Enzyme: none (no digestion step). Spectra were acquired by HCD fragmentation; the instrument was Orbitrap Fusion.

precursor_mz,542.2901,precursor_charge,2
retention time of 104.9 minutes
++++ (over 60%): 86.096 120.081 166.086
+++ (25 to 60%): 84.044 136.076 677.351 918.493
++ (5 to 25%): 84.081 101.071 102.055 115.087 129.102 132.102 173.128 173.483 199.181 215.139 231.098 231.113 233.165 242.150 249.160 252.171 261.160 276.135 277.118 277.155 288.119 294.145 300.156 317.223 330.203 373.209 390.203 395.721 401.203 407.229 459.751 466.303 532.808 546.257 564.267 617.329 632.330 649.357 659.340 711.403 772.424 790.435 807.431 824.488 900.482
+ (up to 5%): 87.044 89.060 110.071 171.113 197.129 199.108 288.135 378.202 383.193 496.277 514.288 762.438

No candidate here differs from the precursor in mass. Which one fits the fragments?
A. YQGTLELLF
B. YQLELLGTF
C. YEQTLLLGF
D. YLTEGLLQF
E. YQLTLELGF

Chosen: D (YLTEGLLQF). The b and y ions that match come to 2 for A, 2 for B, 2 for C, 10 for D and 2 for E.

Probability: 0.99
Assignments: imm. L/I at 86.096, imm. F at 120.081, y1 at 166.086, b6 at 677.351, b8 at 918.493, imm. Y at 136.076, imm. E-H2O at 84.044, y2-NH3 at 277.118, y3 at 407.229, b6-H2O at 659.340, y2-H2O at 276.135, imm. Q at 101.071, b7 at 790.435, a2 at 249.160, int(LQ) at 242.150, y2 at 294.145, b7-H2O at 772.424, b2 at 277.155, int(TEG) at 288.119, a6 at 649.357, b5-H2O at 546.257, b5 at 564.267, b8-H2O at 900.482, int(TE) at 231.098, y7 at 807.431, int(LTEG) at 401.203, y3-NH3 at 390.203, int(LT) at 215.139, imm. E at 102.055, int(EGL) at 300.156, b3 at 378.202, int(LT-H2O) at 197.129, a7 at 762.438, int(GL) at 171.113